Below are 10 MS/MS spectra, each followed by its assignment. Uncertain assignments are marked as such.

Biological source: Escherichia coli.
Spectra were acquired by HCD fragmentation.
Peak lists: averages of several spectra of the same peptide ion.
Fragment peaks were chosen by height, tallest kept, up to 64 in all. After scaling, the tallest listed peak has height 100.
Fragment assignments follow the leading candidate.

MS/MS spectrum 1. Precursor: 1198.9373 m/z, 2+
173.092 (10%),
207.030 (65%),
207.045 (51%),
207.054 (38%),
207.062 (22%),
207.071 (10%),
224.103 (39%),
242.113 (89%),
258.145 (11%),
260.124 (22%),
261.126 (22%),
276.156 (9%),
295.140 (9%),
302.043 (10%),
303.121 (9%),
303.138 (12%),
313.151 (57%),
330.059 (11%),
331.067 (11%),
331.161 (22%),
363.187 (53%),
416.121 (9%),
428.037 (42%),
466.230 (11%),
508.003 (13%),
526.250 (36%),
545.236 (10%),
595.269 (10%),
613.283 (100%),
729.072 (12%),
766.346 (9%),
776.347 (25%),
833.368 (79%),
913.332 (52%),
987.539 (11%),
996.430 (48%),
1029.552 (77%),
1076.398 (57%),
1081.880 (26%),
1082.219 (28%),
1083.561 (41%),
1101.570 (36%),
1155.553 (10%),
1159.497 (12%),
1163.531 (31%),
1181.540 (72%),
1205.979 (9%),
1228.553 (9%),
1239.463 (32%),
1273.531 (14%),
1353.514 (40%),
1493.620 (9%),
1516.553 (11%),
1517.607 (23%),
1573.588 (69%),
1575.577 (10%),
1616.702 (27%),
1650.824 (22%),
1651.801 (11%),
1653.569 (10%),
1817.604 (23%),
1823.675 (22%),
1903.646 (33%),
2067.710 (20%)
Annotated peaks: b3-H2O 242.113; y2-H2O 258.145; b3 260.124; y2 276.156; b4-H2O 313.151; b4 331.161; y3 363.187; y4 526.250; y5-H2O 595.269; y5 613.283; y6 776.347; y7 833.368; y8 996.430; y9 1159.497; y10 1273.531; y11 1516.553; y12 1573.588; y14 1903.646
Possible sequences:
1) ASTAYS(+79.97)YGY(+79.97)NYYGYSYSEK - very low
2) ASTAYS(+79.97)YGYNY(+79.97)YGYSYSEK - very low
3) ASTAYS(+79.97)YGYNYY(+79.97)GYSYSEK - very low
4) ASTAY(+79.97)SYGY(+79.97)NYYGYSYSEK - very low
The peaks do not settle the modification site.

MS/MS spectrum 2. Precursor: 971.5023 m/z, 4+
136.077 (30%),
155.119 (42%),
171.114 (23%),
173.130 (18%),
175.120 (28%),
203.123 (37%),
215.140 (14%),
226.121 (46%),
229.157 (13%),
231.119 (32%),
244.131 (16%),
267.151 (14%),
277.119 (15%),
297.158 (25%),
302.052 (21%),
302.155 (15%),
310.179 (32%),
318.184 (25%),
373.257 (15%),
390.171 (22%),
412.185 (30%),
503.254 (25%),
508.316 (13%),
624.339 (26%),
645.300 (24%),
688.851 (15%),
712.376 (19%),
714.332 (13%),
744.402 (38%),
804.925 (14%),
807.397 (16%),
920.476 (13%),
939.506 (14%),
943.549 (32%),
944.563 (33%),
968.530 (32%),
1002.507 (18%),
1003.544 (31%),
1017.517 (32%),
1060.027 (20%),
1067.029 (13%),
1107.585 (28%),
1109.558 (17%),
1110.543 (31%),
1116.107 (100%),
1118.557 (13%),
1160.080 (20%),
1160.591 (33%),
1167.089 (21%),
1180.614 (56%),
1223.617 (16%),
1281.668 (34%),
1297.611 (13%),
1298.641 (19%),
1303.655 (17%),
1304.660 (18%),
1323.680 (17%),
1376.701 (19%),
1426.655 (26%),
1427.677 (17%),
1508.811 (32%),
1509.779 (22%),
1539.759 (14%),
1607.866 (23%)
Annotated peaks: immonium Y 136.077; y1 175.120; PQA internal 297.158; y3 373.257; PQAD internal 412.185; b10²⁺ 503.254; PQADLV internal 624.339; y6 712.376; y20³⁺ 744.402; y8 968.530; y18²⁺ 1003.544; y20-NH3²⁺ 1107.585; y20²⁺ 1116.107; y10 1180.614; y11 1281.668; b12 1297.611; b13 1426.655; b13 M+1 1427.677; y13 1508.811; y27-H2O²⁺ 1509.779; b14 1539.759; y14 1607.866
Possible sequences:
1) ATENGFKVGTYEELIPQADLVVNLTPDKQHSDVVR - high
Cleavages seen: 14 of 34

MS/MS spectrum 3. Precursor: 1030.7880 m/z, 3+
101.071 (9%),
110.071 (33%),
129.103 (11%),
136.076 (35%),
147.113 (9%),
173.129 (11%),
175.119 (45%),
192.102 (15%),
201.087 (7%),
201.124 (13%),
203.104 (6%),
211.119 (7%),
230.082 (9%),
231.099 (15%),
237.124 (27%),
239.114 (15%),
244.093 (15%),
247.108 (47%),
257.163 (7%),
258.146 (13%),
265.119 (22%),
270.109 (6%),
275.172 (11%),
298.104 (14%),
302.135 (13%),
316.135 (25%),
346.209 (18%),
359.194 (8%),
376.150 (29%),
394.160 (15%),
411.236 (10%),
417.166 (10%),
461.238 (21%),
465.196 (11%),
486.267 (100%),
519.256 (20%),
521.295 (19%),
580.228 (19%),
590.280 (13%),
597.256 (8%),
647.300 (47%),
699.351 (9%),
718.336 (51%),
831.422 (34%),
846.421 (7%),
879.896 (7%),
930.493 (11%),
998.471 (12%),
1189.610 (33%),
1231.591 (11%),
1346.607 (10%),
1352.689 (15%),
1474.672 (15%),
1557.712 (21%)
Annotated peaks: immonium Q 101.071; immonium H 110.071; y1-H2O 129.103; immonium Y 136.076; y1 147.113; y2-H2O 257.163; y2-NH3 258.146; y2 275.172; TEA internal 302.135; y3 346.209; GTTV internal 359.194; YTE-H2O internal 376.150; YTE internal 394.160; TEAD internal 417.166; y4 461.238; YTEA internal 465.196; y5 590.280; y6 647.300; y7 718.336; y8 831.422; y9 930.493; y12 1189.610
Possible sequences:
1) C(+57.02)HDHEHSKYTEADQYGTTVIAGEDAQK - high
Cleavages seen: 10 of 26

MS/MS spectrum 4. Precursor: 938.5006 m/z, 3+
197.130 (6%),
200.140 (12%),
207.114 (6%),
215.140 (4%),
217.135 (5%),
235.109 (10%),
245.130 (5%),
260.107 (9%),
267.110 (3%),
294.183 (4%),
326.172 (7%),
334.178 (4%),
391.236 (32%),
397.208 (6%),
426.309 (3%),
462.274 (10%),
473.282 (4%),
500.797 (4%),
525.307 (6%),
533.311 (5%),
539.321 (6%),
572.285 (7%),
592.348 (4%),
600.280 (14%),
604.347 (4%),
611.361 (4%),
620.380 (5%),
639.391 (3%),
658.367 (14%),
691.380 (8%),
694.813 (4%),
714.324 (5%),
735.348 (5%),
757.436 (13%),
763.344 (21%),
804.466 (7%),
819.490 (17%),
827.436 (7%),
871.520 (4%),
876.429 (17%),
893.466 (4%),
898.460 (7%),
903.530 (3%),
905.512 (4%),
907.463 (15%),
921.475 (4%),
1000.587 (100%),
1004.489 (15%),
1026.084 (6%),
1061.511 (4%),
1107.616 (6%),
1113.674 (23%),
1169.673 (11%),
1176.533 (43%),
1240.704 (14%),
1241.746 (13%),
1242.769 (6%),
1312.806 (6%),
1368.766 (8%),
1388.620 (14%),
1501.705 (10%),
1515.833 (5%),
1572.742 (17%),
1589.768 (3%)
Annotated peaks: PV internal 197.130; AK internal 200.140; a2 207.114; PF-CO internal 217.135; b2 235.109; PF internal 245.130; EH internal 267.110; y2 294.183; PDL internal 326.172; b3 334.178; y3 391.236; PDLA internal 397.208; LAKL internal 426.309; y4 462.274; y10²⁺ 500.797; PDLAK internal 525.307; y5 533.311; PVLSAA internal 539.321; a5 572.285; b5 600.280; y6 604.347; y7 691.380; b12²⁺ 694.813; a6 735.348; b6 763.344; y8 804.466; y16²⁺ 819.490; b7 876.429; b16-H2O²⁺ 898.460; y9 903.530; y18²⁺ 905.512; b16²⁺ 907.463; y10 1000.587; b8 1004.489; y20²⁺ 1026.084; b9 1061.511; y21²⁺ 1107.616; y11 1113.674; b10 1176.533; y13 1312.806; b12 1388.620; b13 1501.705; b14 1572.742
Possible sequences:
1) AYVEHYIQGDPDLAKLPVLSAAAPFK - very high
Cleavages seen: 21 of 25

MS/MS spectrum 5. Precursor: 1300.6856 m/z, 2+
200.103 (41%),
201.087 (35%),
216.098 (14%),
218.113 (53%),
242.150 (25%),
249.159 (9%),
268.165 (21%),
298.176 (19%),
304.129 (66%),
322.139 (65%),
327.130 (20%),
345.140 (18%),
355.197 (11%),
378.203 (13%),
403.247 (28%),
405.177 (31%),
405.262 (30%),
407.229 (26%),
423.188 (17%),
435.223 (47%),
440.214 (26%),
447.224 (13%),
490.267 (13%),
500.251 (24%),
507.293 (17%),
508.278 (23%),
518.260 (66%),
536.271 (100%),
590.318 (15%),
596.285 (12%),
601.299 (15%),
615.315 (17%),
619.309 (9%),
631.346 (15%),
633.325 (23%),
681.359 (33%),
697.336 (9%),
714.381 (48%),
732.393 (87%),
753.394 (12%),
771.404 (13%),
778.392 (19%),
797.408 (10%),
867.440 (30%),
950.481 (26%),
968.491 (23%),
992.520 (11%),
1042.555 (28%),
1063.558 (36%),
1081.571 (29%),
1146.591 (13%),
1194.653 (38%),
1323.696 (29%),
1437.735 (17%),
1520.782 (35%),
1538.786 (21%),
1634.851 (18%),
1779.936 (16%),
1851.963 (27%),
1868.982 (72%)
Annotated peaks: y2-H2O 200.103; y2-NH3 201.087; NT internal 216.098; y2 218.113; LQ internal 242.150; TPV internal 298.176; b3-H2O 304.129; b3 322.139; ENT-H2O internal 327.130; ENT internal 345.140; YIT internal 378.203; a4 407.229; b4 435.223; PMTVA internal 500.251; PVPGGV internal 507.293; a5 508.278; b5-H2O 518.260; b5 536.271; PMTVAT internal 601.299; b6-H2O 615.315; b6 633.325; b7-H2O 714.381; b7 732.393; b11 1042.555; b12-H2O 1081.571; y19-NH3 1851.963; y19 1868.982
Possible sequences:
1) ASYITPVPGGVGPMTVATLIENTLQA - high
Cleavages seen: 7 of 25

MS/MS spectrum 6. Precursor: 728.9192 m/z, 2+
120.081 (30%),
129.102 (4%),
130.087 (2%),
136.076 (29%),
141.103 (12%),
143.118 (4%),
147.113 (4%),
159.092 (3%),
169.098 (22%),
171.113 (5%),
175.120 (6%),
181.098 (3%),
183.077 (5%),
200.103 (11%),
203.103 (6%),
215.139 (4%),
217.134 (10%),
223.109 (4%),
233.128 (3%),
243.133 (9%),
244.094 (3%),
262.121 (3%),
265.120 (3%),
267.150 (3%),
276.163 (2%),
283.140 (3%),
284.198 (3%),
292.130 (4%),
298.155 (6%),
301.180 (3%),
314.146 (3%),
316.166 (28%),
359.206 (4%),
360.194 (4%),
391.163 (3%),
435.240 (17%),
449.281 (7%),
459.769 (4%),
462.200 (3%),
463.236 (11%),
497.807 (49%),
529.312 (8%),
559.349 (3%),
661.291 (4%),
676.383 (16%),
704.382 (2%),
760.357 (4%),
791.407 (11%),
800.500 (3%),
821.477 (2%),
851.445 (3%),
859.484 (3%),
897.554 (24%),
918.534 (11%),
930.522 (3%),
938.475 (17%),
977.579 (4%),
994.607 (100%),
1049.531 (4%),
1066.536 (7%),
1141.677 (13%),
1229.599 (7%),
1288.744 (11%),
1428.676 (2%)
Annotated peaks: immonium F 120.081; a2 141.103; b2 169.098; y1 175.120; IT internal 215.139; PNA internal 283.140; b3-H2O 298.155; b3 316.166; a4 435.240; y8²⁺ 449.281; b4 463.236; y9²⁺ 497.807; y7 800.500; y8 897.554; b9-NH3 938.475; y9-NH3 977.579; y9 994.607; y10 1141.677; y11 1288.744
Possible sequences:
1) APFFPPNALLITR - very high
Cleavages seen: 6 of 12

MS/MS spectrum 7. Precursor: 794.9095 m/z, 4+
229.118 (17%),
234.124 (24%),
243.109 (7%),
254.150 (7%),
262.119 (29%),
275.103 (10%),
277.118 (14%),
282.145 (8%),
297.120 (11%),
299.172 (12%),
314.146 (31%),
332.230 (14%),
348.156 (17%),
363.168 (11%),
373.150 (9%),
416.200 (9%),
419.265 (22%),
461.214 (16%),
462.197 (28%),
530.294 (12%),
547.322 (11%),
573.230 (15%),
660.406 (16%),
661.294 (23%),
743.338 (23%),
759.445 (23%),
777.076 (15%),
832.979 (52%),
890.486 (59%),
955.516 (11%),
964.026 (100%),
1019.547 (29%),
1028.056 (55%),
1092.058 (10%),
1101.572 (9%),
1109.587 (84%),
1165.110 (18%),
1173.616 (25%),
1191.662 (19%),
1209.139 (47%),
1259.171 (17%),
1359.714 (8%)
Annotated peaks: NF-CO internal 234.124; QN internal 243.109; NF internal 262.119; FE internal 277.118; b3-NH3 297.120; VAQ internal 299.172; b3 314.146; y3 332.230; FEA internal 348.156; AQY internal 363.168; y4 419.265; b4 461.214; NFEA internal 462.197; y5-NH3 530.294; y5 547.322; b5-NH3 573.230; y6 660.406; b6 661.294; b7-NH3 743.338; y14²⁺ 759.445; y15²⁺ 832.979; y16²⁺ 890.486; y17-NH3²⁺ 955.516; y17²⁺ 964.026; y18-NH3²⁺ 1019.547; y18²⁺ 1028.056; y19²⁺ 1109.587; y20-NH3²⁺ 1165.110; y20²⁺ 1173.616; y21²⁺ 1209.139
Possible sequences:
1) AQNFEAVAQYQFDFGLRPSLAYLQSKGK - very high
Cleavages seen: 15 of 27

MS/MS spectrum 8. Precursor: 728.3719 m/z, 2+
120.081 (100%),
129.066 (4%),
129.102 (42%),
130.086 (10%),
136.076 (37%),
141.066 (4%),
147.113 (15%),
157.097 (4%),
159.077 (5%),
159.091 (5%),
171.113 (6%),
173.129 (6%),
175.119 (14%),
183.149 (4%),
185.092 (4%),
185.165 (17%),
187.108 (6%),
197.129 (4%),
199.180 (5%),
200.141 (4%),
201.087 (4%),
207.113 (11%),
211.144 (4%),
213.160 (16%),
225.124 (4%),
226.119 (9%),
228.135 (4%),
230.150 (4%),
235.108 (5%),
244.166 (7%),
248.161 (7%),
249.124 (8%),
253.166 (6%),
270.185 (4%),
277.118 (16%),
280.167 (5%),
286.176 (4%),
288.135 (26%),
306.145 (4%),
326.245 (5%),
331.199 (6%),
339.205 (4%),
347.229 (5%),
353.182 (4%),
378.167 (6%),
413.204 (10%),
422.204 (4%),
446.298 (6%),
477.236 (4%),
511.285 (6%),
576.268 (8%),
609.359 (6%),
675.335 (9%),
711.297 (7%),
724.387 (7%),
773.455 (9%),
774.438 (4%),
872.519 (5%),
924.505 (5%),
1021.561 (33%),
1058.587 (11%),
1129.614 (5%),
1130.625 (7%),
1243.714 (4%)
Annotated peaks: immonium F 120.081; y1-H2O 129.102; y1-NH3 130.086; immonium Y 136.076; b2-H2O 141.066; y1 147.113; PS-CO internal 157.097; b2 159.077; PS internal 185.092; SF-CO internal 207.113; y2-H2O 230.150; SF internal 235.108; y2 248.161; FE-CO internal 249.124; FE internal 277.118; b3-H2O 288.135; b3 306.145; y3 347.229; DYV internal 378.167; PSID internal 413.204; y4 446.298; DYVV internal 477.236; y9²⁺ 511.285; PSIDY internal 576.268; y5 609.359; PSIDYV internal 675.335; y6 724.387; y8 924.505; y9 1021.561
Possible sequences:
1) ASFEPSIDYVVTK - very high
Cleavages seen: 10 of 12

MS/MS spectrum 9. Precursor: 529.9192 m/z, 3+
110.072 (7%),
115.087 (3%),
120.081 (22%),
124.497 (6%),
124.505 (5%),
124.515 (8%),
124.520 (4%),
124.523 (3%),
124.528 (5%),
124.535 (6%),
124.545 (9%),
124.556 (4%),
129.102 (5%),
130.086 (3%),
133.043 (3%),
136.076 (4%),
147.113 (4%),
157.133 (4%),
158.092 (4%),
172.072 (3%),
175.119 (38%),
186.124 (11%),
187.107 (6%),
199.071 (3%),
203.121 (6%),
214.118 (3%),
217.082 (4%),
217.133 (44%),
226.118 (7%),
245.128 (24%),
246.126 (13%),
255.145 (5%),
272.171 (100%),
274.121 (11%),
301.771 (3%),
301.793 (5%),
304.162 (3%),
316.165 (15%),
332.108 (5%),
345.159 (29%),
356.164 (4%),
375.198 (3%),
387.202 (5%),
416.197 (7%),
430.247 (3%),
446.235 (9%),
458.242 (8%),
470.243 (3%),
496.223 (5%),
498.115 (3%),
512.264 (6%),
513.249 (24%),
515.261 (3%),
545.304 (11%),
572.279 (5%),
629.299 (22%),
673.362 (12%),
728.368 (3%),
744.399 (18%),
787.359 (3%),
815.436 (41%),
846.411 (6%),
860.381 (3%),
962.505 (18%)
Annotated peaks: a1 133.043; y1-NH3 158.092; y1 175.119; a2 246.126; y2-NH3 255.145; y2 272.171; b2 274.121; SED internal 332.108; b3 345.159; y3 387.202; a4 430.247; b4 458.242; y5 572.279; y6 629.299; y7 728.368; b8 860.381
Possible sequences:
1) C(+57.02)LAIASEDVGNADPR - very high
Cleavages seen: 9 of 14

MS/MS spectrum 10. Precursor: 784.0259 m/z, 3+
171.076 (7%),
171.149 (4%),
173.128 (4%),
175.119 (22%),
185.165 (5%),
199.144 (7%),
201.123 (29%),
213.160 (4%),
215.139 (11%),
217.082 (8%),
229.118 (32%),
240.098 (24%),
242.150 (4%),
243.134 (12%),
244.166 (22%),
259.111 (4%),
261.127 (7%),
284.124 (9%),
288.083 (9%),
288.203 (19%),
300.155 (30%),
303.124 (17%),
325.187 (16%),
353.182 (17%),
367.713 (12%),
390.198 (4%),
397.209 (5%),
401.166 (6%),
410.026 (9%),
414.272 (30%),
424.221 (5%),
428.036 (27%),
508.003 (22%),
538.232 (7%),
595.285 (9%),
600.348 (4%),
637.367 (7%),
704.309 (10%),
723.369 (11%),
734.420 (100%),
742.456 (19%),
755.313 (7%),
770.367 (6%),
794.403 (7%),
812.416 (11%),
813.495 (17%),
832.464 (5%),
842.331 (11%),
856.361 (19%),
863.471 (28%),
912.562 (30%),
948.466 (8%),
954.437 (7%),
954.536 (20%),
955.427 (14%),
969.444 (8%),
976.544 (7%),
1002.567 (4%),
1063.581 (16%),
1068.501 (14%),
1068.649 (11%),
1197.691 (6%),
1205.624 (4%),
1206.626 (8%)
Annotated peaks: y1 175.119; a2 201.123; b2 229.118; y2 288.203; b3 300.155; y6²⁺ 367.713; y5 637.367; y6 734.420; b9-H3PO4 770.367; y7 863.471; y8 976.544; y9 1063.581
Possible sequences:
1) DLAVSSGS(+79.97)AC(+57.02)TSASLEPSYVLR - very low
2) DLAVS(+79.97)SGSAC(+57.02)TSASLEPSYVLR - very low
3) DLAVSS(+79.97)GSAC(+57.02)TSASLEPSYVLR - very low
4) DLAVSSGSAC(+57.02)TS(+79.97)ASLEPSYVLR - very low
The peaks do not settle the modification site.